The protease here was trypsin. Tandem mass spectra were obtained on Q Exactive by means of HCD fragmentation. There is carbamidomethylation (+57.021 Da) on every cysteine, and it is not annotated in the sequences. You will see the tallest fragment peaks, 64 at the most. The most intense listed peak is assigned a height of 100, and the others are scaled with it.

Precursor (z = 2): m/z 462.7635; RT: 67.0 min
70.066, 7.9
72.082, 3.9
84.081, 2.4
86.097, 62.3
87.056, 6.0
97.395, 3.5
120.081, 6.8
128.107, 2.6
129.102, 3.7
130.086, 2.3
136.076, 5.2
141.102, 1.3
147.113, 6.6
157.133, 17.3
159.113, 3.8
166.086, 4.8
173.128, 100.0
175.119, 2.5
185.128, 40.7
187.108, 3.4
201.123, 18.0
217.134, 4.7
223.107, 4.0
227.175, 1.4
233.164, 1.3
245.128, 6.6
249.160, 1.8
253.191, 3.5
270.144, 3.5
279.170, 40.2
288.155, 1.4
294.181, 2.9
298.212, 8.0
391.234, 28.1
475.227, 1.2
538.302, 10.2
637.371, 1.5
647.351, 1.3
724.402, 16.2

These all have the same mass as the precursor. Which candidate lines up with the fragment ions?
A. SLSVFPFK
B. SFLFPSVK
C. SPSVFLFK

The answer is A. Looking at matched b and y ions, we get 8 for A, 1 for B and 2 for C.

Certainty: 99%
Labelled peaks:
- a2, 173.128
- L/I immonium, 86.097
- y3, 391.234
- b2, 201.123
- y6, 724.402
- y4, 538.302
- P immonium, 70.066
- F immonium, 120.081
- y1, 147.113
- FP internal, 245.128
- FP-CO internal, 217.134
- V immonium, 72.082
- SV-CO internal, 159.113
- y1-H2O, 129.102
- b3-H2O, 270.144
- SV internal, 187.108
- y2, 294.181
- K-NH3 immonium, 84.081
- y1-NH3, 130.086
- y5, 637.371
- b3, 288.155